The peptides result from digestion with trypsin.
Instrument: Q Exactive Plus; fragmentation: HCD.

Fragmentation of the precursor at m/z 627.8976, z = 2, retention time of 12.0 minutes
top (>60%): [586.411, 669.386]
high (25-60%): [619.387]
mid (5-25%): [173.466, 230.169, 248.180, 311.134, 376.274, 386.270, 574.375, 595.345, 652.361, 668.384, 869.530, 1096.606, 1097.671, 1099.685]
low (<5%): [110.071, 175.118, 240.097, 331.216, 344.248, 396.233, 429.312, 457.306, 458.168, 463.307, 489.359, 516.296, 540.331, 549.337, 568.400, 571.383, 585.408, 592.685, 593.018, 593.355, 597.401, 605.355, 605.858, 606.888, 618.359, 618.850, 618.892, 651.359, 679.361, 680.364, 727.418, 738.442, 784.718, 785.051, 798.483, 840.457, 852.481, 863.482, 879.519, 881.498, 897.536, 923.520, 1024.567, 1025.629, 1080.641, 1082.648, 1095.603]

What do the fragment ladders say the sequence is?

From precursor m/z 627.8976 and charge 2+, the neutral mass comes to 1253.781 Da.

From the C-terminus, the y series, with water plus one proton (19.018) as its origin:
y1 376.274: +357.256 = K(+229.16)
y2 489.359: +113.085 = L/I
y3 586.411: +97.052 = P
y5 798.483: +212.072 = a mass that would fit D + P
y6 869.530: +71.047 = A
Interval from the last y ion to the full peptide (MH+): 385.26 = R with the terminal +229.16

In the b series, reading runs from the N-terminus and begins at a proton (1.007):
b1 386.270: +385.263 = R with the terminal +229.16
b2 457.306: +71.036 = A
b4 669.386: +212.080 = a mass that would fit D + P
b6 879.519: +210.133 = a mass that would fit L/I + P
How far from the last b ion to MH+ minus water? 357.26 = K(+229.16)

That gives (tmt)-RA<212.080>PLK(tmt); these steps do not settle the rest. Each L may be isoleucine.

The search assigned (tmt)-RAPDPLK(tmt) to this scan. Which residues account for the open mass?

212.080 Da is PD, whose residues add up to 212.080.
Whole peptide: calculated 1253.786 Da, measured 1253.781.

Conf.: fairly confident
What each peak is: 669.386 is b_4 | 586.411 is y_3 | 619.387 is parent-NH3²⁺ | 230.169 is intact tag | 376.274 is y_1 | 652.361 is b_4-NH3 | 386.270 is b_1 | 869.530 is y_6 | 798.483 is y_5 | 457.306 is b_2 | 879.519 is b_6 | 429.312 is a_2 | 618.892 is parent-H2O²⁺ | 489.359 is y_2 | 568.400 is y_3-H2O